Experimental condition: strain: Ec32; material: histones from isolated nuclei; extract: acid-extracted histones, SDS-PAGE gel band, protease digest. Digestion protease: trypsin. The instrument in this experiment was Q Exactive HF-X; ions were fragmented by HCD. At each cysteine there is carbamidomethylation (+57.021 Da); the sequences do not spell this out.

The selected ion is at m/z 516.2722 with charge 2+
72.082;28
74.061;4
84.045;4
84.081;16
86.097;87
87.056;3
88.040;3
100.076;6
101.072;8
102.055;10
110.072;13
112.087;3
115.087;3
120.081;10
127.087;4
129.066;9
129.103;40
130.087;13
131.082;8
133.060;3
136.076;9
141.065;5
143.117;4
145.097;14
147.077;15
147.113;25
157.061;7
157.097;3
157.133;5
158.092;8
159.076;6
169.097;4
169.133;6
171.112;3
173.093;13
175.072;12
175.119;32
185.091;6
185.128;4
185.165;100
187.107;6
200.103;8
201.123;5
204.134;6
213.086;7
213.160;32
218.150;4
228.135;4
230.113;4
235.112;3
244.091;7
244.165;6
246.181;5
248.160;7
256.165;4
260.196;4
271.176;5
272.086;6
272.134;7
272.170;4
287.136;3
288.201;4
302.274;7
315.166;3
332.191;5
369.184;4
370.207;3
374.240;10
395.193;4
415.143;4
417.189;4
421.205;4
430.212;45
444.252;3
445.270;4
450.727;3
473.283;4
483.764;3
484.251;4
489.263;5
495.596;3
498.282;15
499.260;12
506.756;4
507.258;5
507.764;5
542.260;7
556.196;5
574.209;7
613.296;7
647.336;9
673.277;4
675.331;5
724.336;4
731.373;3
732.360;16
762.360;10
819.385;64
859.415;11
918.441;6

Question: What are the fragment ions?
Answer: 147.113: y1 | 246.181: y2 | 374.240: y4 | 489.263: y5 | 675.331: y7 | 819.385: y9 | 213.160: b2 | 129.103: y1-18 | 130.087: y1-17 | 450.727: y10-18^2+ | 185.165: a2 | 507.764: p-17^2+ | 101.072: internal-GA-28 | 129.066: internal-GA | 143.117: internal-AV-28 | 169.097: internal-VS-18 | 171.112: internal-AV | 187.107: internal-VS | 228.135: internal-GAV | 244.091: internal-GGE | 72.082: imm(V) | 84.045: imm(E-18) | 84.081: imm(K-17) | 86.097: imm(L/I) | 88.040: imm(D) | 102.055: imm(E)

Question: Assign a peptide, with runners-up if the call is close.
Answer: IVSGGEDGAVK (confidence 99%)

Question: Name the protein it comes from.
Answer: Ribosome biogenesis protein WDR12 homolog (Esi_0201_0039, D8LI35), residues 445 to 455.

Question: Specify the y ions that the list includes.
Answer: y1, y2, y4, y5, y7 and y9.

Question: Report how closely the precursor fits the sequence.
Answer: Against the calculated m/z of 516.2720, the error is +0.3 ppm.

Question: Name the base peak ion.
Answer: The ion a2 gives the peak at m/z 185.165; it corresponds to the first 2 residues (IV), charge 1+, minus CO.